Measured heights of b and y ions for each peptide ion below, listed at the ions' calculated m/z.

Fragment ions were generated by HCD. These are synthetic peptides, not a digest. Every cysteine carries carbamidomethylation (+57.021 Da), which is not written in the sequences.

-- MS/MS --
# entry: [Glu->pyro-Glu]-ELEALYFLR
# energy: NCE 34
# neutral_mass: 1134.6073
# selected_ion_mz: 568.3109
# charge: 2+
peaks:
"175.12","150" (y1)
"225.12","230" (b2)
"288.20","120" (y2)
"354.17","609" (b3)
"425.20","390" (b4)
"435.27","420" (y3)
"538.29","50" (b5)
"598.33","999" (y4)
"711.42","400" (y5)
"782.46","240" (y6)
"911.50","50" (y7)

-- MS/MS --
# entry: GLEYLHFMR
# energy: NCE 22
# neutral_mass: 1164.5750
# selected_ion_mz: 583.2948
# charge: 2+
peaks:
"171.11","509" (b2)
"175.12","260" (y1)
"300.16","390" (b3)
"306.16","130" (y2)
"433.72","549" (y6 2+)
"453.23","480" (y3)
"463.22","290" (b4)
"498.24","899" (y7 2+)
"554.78","559" (y8 2+)
"576.30","370" (b5)
"590.29","999" (y4)
"703.37","629" (y5)
"713.36","290" (b6)
"860.43","120" (b7)
"866.43","559" (y6)
"991.47","170" (b8)
"995.48","320" (y7)

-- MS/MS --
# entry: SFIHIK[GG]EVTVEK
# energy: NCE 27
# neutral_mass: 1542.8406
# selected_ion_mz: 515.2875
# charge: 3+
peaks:
"147.11","70" (y1)
"235.11","130" (b2)
"243.13","50" (b4 2+)
"276.16","40" (y2)
"375.22","30" (y3)
"420.74","30" (b6 2+)
"473.76","40" (y7 2+)
"476.27","100" (y4)
"485.25","70" (b4)
"530.31","40" (y8 2+)
"534.80","20" (b8 2+)
"575.34","70" (y5)
"585.32","10" (b9 2+)
"598.33","60" (b5)
"598.84","210" (y9 2+)
"655.38","999" (y10 2+)
"704.38","90" (y6)
"728.91","120" (y11 2+)
"946.52","40" (y7)
"969.52","10" (b7)
"1059.60","70" (y8)

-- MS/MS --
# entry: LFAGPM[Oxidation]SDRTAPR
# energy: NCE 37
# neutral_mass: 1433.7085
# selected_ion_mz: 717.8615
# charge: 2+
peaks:
"175.12","490" (y1)
"261.16","999" (b2)
"272.17","440" (y2)
"332.20","190" (b3)
"343.21","260" (y3)
"358.20","160" (y6 2+)
"389.22","50" (b4)
"401.71","190" (y7 2+)
"444.26","320" (y4)
"587.79","50" (y11 2+)
"600.36","490" (y5)

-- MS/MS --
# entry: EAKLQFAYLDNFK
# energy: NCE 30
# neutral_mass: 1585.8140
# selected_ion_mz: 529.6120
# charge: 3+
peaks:
"147.11","50" (y1)
"294.18","70" (y2)
"318.67","30" (y5 2+)
"359.20","10" (b6 2+)
"400.20","90" (y6 2+)
"408.22","170" (y3)
"523.25","480" (y4)
"570.32","90" (b5)
"636.34","699" (y5)
"693.87","40" (y11 2+)
"717.39","100" (b6)
"729.39","10" (y12 2+)
"788.43","60" (b7)
"799.40","999" (y6)
"870.44","250" (y7)
"951.49","10" (b8)
"1017.50","60" (y8)

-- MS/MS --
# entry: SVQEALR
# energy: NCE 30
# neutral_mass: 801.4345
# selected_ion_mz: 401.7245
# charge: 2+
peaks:
"175.12","180" (y1)
"187.11","205" (b2)
"288.20","108" (y2)
"308.67","36" (y5 2+)
"315.17","24" (b3)
"359.24","289" (y3)
"488.28","373" (y4)
"616.34","999" (y5)

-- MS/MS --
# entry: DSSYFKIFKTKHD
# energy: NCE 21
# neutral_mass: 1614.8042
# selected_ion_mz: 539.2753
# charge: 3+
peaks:
"134.04","90" (y1)
"203.07","250" (b2)
"271.10","190" (y2)
"290.10","30" (b3)
"388.21","30" (y6 2+)
"444.75","30" (y7 2+)
"453.16","20" (b4)
"500.25","70" (y4)
"508.80","50" (y8 2+)
"582.33","260" (y9 2+)
"628.34","40" (y5)
"663.86","360" (y10 2+)
"673.36","340" (b11 2+)
"707.38","999" (y11 2+)
"741.89","170" (b12 2+)
"750.90","50" (y12 2+)
"775.41","20" (y6)
"841.41","40" (b7)
"988.48","20" (b8)

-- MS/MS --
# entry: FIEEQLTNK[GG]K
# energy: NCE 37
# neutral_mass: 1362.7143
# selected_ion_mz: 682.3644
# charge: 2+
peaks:
"147.11","90" (y1)
"261.16","719" (b2)
"389.25","799" (y2)
"390.20","200" (b3)
"503.29","629" (y3)
"519.24","70" (b4)
"552.29","30" (y8 2+)
"604.34","999" (y4)
"647.30","40" (b5)
"717.43","519" (y5)
"760.39","10" (b6)
"845.48","170" (y6)
"974.53","280" (y7)
"1103.57","480" (y8)
"1216.65","30" (y9)

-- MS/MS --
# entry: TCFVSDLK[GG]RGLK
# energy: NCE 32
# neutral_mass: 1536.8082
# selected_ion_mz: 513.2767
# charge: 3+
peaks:
"147.11","130" (y1)
"260.20","30" (y2)
"262.09","220" (b2)
"317.22","30" (y3)
"409.15","30" (b3)
"414.77","110" (y6 2+)
"472.29","30" (y7 2+)
"473.32","30" (y4)
"515.80","360" (y8 2+)
"565.34","390" (y9 2+)
"638.87","999" (y10 2+)
"715.46","40" (y5)
"718.89","230" (y11 2+)
"828.54","60" (y6)
"943.57","50" (y7)
"1030.60","250" (y8)
"1129.67","30" (y9)

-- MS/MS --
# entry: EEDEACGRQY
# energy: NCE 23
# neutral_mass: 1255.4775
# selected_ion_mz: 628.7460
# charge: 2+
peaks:
"182.08","160" (y1)
"259.09","240" (b2)
"310.14","150" (y2)
"342.15","10" (y5 2+)
"374.12","70" (b3)
"377.67","40" (y6 2+)
"442.19","40" (y7 2+)
"466.24","100" (y3)
"474.18","30" (b8 2+)
"499.70","120" (y8 2+)
"503.16","110" (b4)
"523.26","899" (y4)
"538.21","250" (b9 2+)
"564.22","40" (y9 2+)
"574.20","140" (b5)
"683.29","999" (y5)
"734.23","80" (b6)
"754.33","679" (y6)
"791.25","10" (b7)
"883.37","150" (y7)
"947.35","110" (b8)
"998.40","420" (y8)
"1075.41","40" (b9)

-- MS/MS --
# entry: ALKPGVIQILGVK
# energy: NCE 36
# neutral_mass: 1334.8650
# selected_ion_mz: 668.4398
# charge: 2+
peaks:
"147.11","130" (y1)
"185.13","60" (b2)
"246.18","30" (y2)
"303.20","110" (y3)
"313.22","10" (b3)
"410.28","30" (b4)
"416.29","130" (y4)
"467.30","20" (b5)
"512.33","140" (y10 2+)
"529.37","130" (y5)
"566.37","20" (b6)
"576.38","120" (y11 2+)
"657.43","120" (y6)
"679.45","20" (b7)
"770.51","140" (y7)
"807.51","10" (b8)
"869.58","40" (y8)
"920.59","10" (b9)
"926.60","170" (y9)
"1023.66","999" (y10)
"1151.75","30" (y11)

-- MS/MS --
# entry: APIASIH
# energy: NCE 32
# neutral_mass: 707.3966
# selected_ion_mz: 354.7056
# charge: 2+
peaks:
"156.08","999" (y1)
"169.10","120" (b2)
"269.16","130" (y2)
"282.18","50" (b3)
"319.19","130" (y6 2+)
"356.19","110" (y3)
"427.23","370" (y4)
"540.31","210" (y5)
"637.37","30" (y6)